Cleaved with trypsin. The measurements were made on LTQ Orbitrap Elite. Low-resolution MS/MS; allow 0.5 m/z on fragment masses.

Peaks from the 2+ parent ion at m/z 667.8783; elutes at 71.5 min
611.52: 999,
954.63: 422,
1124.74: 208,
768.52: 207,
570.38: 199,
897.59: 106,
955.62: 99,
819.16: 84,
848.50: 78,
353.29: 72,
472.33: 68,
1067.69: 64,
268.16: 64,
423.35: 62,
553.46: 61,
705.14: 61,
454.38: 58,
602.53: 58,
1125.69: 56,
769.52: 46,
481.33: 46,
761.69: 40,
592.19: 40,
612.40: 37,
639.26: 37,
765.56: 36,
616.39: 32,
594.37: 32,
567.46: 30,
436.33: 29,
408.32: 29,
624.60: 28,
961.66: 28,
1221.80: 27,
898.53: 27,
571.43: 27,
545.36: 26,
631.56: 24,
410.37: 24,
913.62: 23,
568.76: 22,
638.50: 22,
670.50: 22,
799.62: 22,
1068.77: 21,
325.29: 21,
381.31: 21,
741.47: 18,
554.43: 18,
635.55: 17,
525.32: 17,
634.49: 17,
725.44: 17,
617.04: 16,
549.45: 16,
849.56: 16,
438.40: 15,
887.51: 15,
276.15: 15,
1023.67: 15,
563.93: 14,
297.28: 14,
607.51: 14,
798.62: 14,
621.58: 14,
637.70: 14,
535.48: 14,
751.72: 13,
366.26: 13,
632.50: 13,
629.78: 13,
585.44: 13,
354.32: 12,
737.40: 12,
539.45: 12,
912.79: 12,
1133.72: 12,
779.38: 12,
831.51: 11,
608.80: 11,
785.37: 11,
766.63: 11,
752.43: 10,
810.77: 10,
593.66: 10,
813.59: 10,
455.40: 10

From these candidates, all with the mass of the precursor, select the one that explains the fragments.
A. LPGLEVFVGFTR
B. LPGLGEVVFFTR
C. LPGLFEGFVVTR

Choose B, LPGLGEVVFFTR. b and y ions with a match: 10 for A, 16 for B and 9 for C.

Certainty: 99%
Assignments: y3 = 423.35; y4 = 570.38; y6 = 768.52; y7 = 897.59; y8 = 954.63; y9 = 1067.69; y10 = 1124.74; y11 = 1221.80; y11++ = 611.52; b3 = 268.16; b4 = 381.31; b6 = 567.46; b8 = 765.56; y4-NH3 = 553.46; a4 = 353.29; a5 = 410.37; a7 = 638.50; y4-NH3 13C = 554.43; y4 13C = 571.43; b8 13C = 766.63; y6 13C = 769.52; y7 13C = 898.53; y8 13C = 955.62; y9 13C = 1068.77; y10 13C = 1125.69